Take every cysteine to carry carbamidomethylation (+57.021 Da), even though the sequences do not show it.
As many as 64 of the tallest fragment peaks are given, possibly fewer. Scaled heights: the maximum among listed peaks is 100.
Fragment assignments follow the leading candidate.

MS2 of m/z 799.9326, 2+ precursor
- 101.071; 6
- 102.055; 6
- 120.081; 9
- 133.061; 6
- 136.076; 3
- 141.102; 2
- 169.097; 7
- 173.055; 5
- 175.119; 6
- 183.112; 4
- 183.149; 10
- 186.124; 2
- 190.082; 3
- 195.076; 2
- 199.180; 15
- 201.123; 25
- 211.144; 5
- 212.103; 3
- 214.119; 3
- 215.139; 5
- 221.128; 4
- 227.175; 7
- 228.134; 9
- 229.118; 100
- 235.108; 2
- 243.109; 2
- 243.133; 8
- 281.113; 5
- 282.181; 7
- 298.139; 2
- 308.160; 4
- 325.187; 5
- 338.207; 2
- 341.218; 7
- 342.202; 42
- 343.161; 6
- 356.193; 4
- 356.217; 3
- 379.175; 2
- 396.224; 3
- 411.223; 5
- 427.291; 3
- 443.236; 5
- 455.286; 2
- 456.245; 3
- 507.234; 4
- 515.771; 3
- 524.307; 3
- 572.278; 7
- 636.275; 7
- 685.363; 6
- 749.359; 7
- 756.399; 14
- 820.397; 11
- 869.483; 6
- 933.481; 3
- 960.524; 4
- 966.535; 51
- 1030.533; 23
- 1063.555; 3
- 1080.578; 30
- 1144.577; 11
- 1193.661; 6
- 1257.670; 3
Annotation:
mz,ion
229.118,b2
966.535,y9-CH4SO
342.202,b3
1080.578,y10-CH4SO
201.123,a2
1030.533,y9
199.180,int. LI-CO
756.399,y7-CH4SO
820.397,y7
1144.577,y10
183.149,int. PI-CO
228.134,int. IN
243.133,int. EL
636.275,y5
227.175,int. LI
282.181,int. PIA
341.218,int. LIN
749.359,y6
572.278,y5-CH4SO
1193.661,y11-CH4SO
685.363,y6-CH4SO
102.055,imm. E
101.071,imm. Q
175.119,y1
869.483,y8-CH4SO
443.236,y4-CH4SO
215.139,int. EL-CO
325.187,int. INP
211.144,int. PI
507.234,y4
524.307,int. PIAIE
396.224,int. NPIA
515.771,y9++
427.291,a4
933.481,y8
1257.670,y11
212.103,int. NP
356.217,int. ELI
455.286,b4
379.175,y3
338.207,int. ELI-H2O
Plausible peptides:
- VELINPIAIEQGM(ox)R - 99%
PTMs: oxidation on M13 | Formula: C69H119N19O22S | Mass error: +0.5 ppm | Matched intensity: 84% | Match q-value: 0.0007 | Protein: Elongation factor Tu (tuf, P33171) | Measured neutral mass: 1597.851 Da | Cleavage: one end was not made by the enzyme | Residues whose order the peaks leave open: V1-E2, G12-M13

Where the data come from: Sample species: Synechococcus elongatus PCC 7942 = FACHB-805. The study examines how thylakoid membranes and photosynthetic complexes are formed in the cyanobacterium Synechococcus elongatus PCC 7942. Thylakoid biogenesis was modulated by light: cultures were grown 14 days under growth light or high light, then the high-light culture was moved to low light for 5 days. Thylakoid membrane proteomes were compared across these stages by label-free quantification. The sample: strain: PCC 7942; material: isolated thylakoid membranes; genotype: wild type; medium: BG11; treatment: growth light (40 µmol photons m-2 s-1); time: 14 days. The digesting enzyme was trypsin. Acquisition instrument: Q Exactive.